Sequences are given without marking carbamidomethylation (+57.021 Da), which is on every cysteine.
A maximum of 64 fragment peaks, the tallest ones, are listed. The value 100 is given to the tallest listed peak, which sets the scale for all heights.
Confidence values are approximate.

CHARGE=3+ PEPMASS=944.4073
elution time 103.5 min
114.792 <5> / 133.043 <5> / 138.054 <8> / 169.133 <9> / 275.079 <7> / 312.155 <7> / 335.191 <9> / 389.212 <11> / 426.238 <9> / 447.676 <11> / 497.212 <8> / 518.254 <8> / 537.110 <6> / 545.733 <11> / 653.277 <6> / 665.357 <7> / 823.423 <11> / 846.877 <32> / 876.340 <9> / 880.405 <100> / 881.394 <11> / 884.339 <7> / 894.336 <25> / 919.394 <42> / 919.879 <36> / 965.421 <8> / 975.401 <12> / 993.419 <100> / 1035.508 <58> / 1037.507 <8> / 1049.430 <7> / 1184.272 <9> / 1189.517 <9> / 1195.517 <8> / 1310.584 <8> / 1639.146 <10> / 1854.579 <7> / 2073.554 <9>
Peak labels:
389.212 y3 +NQK
665.357 y5 +YL
823.423 y7 +GT
1035.508 y9 +PD
518.254 y9++
1195.517 y10 +C
919.394 y16++
894.336 b8
447.676 b8++
993.419 b9 +V
497.212 b9++
545.733 b10++ +P
1189.517 b11 +V
876.340 b8-H2O
975.401 b9-H2O
965.421 a9
275.079 int. CN
312.155 int. PVD
133.043 imm C(cam)
Assignment: ATECHHSAVPVDGCNCPDGTYLNQK at M+1 - 90%
Modifications: only the fixed ones | Chemical formula: C115H176N36O42S3 | Calculated mass: 2829.1905 Da | Protein match: Mucin-6 (MUC6, Q6W4X9) | Neutral mass: 2830.200 Da (M+1 peak) | Stretches of unproven order: A1-A8, D12-N15, P17-D18, G19-T20, Y21-L22, N23-K25

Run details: Sample: Homo sapiens. Sample details: fraction: 08. Enzymatic digestion was performed using trypsin. Fragmentation method: HCD.